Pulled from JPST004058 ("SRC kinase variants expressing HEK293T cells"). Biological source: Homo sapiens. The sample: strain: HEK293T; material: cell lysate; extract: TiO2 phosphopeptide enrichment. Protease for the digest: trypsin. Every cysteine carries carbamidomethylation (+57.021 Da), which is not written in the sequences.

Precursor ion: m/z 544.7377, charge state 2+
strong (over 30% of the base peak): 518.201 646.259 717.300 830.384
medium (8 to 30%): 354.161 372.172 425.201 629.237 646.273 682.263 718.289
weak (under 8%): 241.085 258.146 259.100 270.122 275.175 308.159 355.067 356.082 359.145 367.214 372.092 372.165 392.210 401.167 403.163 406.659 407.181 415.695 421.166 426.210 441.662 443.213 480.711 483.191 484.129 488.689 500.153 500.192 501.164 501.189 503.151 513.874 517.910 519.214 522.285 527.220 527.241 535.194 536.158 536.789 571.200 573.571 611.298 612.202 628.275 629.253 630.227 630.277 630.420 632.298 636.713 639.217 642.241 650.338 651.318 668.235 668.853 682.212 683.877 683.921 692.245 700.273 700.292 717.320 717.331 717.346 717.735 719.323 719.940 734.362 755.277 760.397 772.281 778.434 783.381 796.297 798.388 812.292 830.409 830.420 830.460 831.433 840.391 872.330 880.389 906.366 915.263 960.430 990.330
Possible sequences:
1) EELAQY[Phospho]QK [99%]
Monoisotopic mass: 1087.4587 Da; Precursor mass error: +2.0 ppm; Intensity explained: 53%; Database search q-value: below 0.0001; Protein match: Structural maintenance of chromosomes protein 3 (SMC3, Q9UQE7); Precursor neutral mass: 1087.461 Da; Order taken from the database: Q7-K8
Peak identities: 275.175 y2, 518.201 y3, 646.259 y4, 717.300 y5, 359.145 y5(2+), 830.384 y6, 415.695 y6(2+), 372.172 b3, 443.213 b4, 258.146 y2-17, 500.192 y3-18, 629.237 y4-17, 700.273 y5-17, 407.181 y6-17(2+), 241.085 b2-18, 354.161 b3-18, 425.201 b4-18, 796.297 b6-18, 500.153 QY[Phospho]Q internal